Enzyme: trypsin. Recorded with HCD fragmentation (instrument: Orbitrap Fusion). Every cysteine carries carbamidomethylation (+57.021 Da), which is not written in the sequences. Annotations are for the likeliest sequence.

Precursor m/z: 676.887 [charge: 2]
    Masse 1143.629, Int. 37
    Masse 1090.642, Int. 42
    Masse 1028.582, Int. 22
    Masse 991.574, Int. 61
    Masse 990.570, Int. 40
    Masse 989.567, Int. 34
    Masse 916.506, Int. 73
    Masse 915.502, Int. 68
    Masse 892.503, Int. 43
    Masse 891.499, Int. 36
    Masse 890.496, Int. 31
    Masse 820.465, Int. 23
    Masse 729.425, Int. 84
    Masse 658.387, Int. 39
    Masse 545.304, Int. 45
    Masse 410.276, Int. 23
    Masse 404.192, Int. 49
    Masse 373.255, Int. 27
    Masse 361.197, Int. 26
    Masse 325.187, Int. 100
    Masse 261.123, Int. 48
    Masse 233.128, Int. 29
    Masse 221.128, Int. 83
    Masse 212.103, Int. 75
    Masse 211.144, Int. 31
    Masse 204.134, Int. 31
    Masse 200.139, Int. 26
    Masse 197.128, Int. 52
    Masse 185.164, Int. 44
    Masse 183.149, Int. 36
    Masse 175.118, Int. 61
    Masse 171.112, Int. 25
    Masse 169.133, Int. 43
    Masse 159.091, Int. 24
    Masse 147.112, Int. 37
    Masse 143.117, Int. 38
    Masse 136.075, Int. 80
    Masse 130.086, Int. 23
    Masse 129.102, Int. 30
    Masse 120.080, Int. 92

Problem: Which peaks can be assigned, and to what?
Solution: 175.118 y1, 373.255 y3, 545.304 y5, 658.387 y6, 729.425 y7, 915.502 y8, 1028.582 y9, 211.144 b2, 325.187 b3, 183.149 a2, 159.091 Imm-W, 916.506 y8 M+1

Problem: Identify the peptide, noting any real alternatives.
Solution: {"LPNLWAIGDVVR": "99%"}

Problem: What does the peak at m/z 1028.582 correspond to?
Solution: m/z 1028.582 represents y9, namely the last 9 residues (LWAIGDVVR), charge 1+.

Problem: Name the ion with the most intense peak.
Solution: m/z 325.187 is identified as b3, representing the first 3 residues (LPN), charge 1+.

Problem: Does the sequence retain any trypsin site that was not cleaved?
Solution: No missed sites.

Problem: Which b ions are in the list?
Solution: b2 and b3.